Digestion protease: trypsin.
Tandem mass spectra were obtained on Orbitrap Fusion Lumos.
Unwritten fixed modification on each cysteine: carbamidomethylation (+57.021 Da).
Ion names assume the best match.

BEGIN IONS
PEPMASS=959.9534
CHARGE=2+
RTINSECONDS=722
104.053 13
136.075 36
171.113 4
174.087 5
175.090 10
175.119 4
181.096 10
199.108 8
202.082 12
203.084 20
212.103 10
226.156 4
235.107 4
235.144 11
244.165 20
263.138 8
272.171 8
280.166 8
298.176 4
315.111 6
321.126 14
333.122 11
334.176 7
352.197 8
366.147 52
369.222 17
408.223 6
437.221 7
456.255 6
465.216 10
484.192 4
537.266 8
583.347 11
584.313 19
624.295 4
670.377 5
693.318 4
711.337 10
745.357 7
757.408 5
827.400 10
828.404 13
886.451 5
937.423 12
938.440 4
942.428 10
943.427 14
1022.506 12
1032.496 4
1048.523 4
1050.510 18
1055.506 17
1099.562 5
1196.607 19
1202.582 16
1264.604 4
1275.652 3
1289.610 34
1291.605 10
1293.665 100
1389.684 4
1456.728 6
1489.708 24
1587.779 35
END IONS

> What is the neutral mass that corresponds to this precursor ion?
1917.892 Da, where the mass equals 2 times (m/z − 1.00728).

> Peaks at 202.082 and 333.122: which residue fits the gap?
The gap comes to 131.040. The residue that fits is methionine (M), residue mass 131.040.

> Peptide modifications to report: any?
No, none to report.

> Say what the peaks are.
1289.610 -> y11 | 1489.708 -> y13 | 584.313 -> y5 | 1055.506 -> y9 | 369.222 -> y3 | 1202.582 -> y10 | 104.053 -> Imm-M | 202.082 -> b2 | 333.122 -> b3 | 827.400 -> y7 | 942.428 -> y8 | 280.166 -> internal-PTV-H2O | 352.197 -> y3-NH3 | 272.171 -> y2 | 745.357 -> y13 2+ | 334.176 -> internal-VSF | 315.111 -> b3-H2O | 456.255 -> y4 | 174.087 -> a2 | 175.119 -> y1 | 298.176 -> internal-PTV

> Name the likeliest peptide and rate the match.
NSMPTVSFLDQDQSPPR (confidence 99%)

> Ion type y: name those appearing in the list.
y1, y2, y3, y4, y5, y7, y8, y9, y10, y11 and y13.

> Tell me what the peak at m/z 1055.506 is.
The identity of the m/z 1055.506 peak is y9: the last 9 residues (LDQDQSPPR), charge 1+.

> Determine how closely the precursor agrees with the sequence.
Error +1.7 ppm vs. calculated m/z 959.9518.